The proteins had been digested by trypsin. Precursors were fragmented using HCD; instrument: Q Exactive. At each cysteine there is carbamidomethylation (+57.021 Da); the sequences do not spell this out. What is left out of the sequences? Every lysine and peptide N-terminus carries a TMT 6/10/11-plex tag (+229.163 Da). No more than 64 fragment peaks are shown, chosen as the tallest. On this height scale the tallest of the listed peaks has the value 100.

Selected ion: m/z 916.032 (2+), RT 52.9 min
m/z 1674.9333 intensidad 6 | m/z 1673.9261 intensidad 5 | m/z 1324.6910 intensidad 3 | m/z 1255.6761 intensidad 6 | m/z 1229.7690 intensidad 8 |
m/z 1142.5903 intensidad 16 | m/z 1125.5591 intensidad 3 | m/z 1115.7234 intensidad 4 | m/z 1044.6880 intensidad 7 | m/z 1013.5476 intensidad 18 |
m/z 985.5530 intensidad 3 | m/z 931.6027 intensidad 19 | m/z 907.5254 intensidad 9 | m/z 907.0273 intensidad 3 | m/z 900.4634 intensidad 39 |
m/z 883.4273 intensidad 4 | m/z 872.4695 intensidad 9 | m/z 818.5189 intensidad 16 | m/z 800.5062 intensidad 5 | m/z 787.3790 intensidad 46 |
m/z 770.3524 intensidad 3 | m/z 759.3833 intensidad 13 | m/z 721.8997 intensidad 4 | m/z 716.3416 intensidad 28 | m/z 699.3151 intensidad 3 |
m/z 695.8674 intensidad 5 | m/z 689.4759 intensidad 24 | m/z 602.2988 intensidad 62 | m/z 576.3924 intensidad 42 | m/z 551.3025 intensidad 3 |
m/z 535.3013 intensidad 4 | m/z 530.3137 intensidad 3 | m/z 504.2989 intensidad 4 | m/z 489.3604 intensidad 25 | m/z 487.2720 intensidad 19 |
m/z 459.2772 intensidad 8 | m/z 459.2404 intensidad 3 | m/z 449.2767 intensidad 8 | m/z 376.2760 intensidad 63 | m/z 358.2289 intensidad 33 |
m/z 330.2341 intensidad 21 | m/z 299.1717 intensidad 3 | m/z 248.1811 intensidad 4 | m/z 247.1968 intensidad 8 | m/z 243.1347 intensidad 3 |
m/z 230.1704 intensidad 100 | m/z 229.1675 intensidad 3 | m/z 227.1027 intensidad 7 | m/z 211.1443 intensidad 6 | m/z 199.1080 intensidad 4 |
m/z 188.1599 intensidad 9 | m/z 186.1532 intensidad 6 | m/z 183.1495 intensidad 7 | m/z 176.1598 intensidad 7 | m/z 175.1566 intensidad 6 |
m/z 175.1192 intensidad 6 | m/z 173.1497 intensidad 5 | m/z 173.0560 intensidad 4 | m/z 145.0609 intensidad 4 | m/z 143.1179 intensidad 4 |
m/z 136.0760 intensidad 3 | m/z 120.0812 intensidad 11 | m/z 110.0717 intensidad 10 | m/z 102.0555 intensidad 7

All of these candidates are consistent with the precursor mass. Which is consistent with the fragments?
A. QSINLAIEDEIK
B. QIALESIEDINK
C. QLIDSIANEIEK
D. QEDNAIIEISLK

Chosen: D (QEDNAIIEISLK).

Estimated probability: 0.99
Fragment matches: Imm-E = 102.06; whole tag = 230.17; int. IE = 243.13; int. NAI = 299.17; a1 = 330.23; b1 = 358.23; y1 = 376.28; a2 = 459.28; b2 = 487.27; y2 = 489.36; y3 = 576.39; b3 = 602.30; y4 = 689.48; b4-NH3 = 699.32; b4 = 716.34; a5 = 759.38; b5-NH3 = 770.35; b5 = 787.38; y5-H2O = 800.51; y5 = 818.52; a6 = 872.47; b6 = 900.46; prec-H2O++ = 907.03; prec-NH3++ = 907.53; y6 = 931.60; a7 = 985.55; b7 = 1013.55; y7 = 1044.69; y8 = 1115.72; b8-NH3 = 1125.56; b8 = 1142.59; y9 = 1229.77; b9 = 1255.68; b10-H2O = 1324.69